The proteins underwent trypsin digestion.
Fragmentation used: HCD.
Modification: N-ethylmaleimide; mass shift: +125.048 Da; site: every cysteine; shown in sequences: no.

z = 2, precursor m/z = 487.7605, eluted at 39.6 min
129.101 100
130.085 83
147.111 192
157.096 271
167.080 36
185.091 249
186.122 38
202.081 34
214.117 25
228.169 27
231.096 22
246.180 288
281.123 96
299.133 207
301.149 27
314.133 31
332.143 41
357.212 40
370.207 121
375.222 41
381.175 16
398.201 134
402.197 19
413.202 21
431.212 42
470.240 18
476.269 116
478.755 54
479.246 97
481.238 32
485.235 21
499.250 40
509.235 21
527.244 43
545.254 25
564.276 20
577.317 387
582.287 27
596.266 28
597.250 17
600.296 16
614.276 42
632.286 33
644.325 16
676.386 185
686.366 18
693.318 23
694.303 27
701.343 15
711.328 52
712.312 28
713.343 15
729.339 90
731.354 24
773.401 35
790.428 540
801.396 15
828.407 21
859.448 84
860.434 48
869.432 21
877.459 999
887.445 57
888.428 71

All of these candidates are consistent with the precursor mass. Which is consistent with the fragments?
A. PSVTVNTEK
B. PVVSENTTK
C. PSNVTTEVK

C. In terms of matched b and y ions, the counts are 5 for A, 3 for B and 15 for C.

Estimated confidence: 99%
Assignments:
877.459,y8
790.428,y7
577.317,y5
246.180,y2
157.096,a2
185.091,b2
299.133,b3
147.111,y1
676.386,y6
398.201,b4
370.207,a4
476.269,y4
129.101,y1-H2O
479.246,precursor-NH3 2+
281.123,b3-H2O
729.339,b7
859.448,y8-H2O
130.085,y1-NH3
478.755,precursor-H2O 2+
711.328,b7-H2O
860.434,y8-NH3
431.212,int VTTE
375.222,y3
332.143,int TTE
499.250,b5
357.212,y3-H2O
186.122,int NV-CO
167.080,b2-H2O
773.401,y7-NH3
202.081,int SN
481.238,b5-H2O
314.133,int TTE-H2O
712.312,b7-NH3
582.287,b6-H2O
301.149,int SNV
228.169,y2-H2O
214.117,int NV
231.096,int TE
828.407,b8
402.197,int SNVT
381.175,b4-NH3
600.296,b6
701.343,a7